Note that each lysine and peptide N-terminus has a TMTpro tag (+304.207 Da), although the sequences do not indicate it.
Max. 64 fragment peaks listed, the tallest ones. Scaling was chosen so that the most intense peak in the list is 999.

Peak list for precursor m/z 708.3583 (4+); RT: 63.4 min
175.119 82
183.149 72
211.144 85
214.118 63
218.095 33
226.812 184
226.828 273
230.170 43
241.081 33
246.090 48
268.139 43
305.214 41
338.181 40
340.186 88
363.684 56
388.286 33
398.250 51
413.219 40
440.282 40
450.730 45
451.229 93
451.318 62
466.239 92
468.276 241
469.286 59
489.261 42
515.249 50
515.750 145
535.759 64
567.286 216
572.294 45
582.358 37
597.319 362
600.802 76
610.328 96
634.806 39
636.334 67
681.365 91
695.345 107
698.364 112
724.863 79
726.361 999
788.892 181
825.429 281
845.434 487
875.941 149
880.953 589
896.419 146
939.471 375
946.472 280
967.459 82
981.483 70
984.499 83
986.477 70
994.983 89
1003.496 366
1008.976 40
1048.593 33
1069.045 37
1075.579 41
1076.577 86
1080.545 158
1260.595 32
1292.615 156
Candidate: YEEVNMALQRPDIASNQTQYR (0.99)
Theoretical neutral mass: 2829.4040 Da
Error: +0.0 ppm
Intensity explained: 71%
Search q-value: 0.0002
Protein: Peptide chain release factor 1 (prfA, Q6MRK9)
Protein positions: 12-32
Precursor neutral mass: 2829.404 Da
Order not shown by the fragments: P11-D12, S15-N16
Marked peaks: b3+ at 726.361, y15++ at 880.953, y14++ at 845.434, b5+ at 939.471, y17++ at 1003.496, b2+ at 597.319, b4+ at 825.429, y16++ at 946.472, b1+ at 468.276, y4+ at 567.286, y13++ at 788.892, y9+ at 1080.545, y11+ at 1292.615, b12++ at 875.941, y7+ at 896.419, a3+ at 698.364, y5+ at 695.345, y3+ at 466.239, y17-NH3++ at 994.983, y1+ at 175.119, y8+ at 967.459, y12++ at 724.863, int VN at 214.118, int ALQR at 469.286, int LQR at 398.250, int NM at 246.090, whole tag at 305.214, y2+ at 338.181, a1+ at 440.282, int NM-CO at 218.095

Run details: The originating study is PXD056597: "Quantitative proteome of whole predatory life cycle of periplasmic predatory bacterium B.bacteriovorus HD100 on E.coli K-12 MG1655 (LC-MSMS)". Sample: Bdellovibrio bacteriovorus HD100. The sample: strain: HD100 and K-12 MG1655; material: cell pellet; genotype: wild type; medium: Ca/HEPES buffer. Digestion: trypsin. Mass spectrometer used: Orbitrap Fusion Lumos.